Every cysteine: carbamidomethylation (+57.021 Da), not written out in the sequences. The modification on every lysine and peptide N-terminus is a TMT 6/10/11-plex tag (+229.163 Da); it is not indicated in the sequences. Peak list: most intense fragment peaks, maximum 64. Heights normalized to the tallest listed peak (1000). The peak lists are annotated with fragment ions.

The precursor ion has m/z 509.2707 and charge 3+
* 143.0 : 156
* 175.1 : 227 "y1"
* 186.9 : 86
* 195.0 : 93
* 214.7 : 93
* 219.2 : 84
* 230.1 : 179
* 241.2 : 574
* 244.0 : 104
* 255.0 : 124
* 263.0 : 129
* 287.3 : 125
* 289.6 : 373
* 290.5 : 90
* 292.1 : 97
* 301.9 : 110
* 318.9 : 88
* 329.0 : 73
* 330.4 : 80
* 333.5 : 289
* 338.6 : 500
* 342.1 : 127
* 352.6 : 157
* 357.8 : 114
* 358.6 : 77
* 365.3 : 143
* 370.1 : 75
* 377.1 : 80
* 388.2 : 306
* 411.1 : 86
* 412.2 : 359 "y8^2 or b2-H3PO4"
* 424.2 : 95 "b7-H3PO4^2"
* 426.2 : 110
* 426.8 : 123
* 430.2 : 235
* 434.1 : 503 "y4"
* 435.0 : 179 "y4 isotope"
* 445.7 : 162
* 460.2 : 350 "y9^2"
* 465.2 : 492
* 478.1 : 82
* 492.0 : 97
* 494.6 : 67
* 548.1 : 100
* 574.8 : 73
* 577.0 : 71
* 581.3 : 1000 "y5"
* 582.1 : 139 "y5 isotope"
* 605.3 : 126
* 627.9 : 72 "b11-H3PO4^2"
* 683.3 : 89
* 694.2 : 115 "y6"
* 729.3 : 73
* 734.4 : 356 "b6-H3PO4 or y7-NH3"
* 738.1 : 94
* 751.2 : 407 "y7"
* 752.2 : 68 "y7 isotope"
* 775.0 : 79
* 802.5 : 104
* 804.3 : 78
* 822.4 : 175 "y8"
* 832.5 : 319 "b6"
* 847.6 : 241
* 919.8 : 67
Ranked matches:
1. LS[+79.9663]PPAGLFTSAR, 99%
Elemental formula: C63[13C]4H110N16[15N]O21P
Precursor mass error: -0.1 ppm
Matched intensity: 38%
Bonds covered: 7 of 11
Species: Homo sapiens
Order not fixed by the main ion series: L1-P3, T9-A11

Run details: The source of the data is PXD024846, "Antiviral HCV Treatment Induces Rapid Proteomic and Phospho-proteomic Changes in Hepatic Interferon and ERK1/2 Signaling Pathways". Species of origin: Homo sapiens. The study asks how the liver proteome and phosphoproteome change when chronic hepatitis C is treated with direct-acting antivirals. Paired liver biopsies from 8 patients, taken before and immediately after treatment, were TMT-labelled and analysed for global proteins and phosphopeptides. Sample details: material: liver biopsy; clinical group: chronic hepatitis C virus infection; treatment: before and after direct-acting antiviral therapy mixed in TMT plex. MS used: Orbitrap Fusion. Fragment tolerance: 0.5 m/z.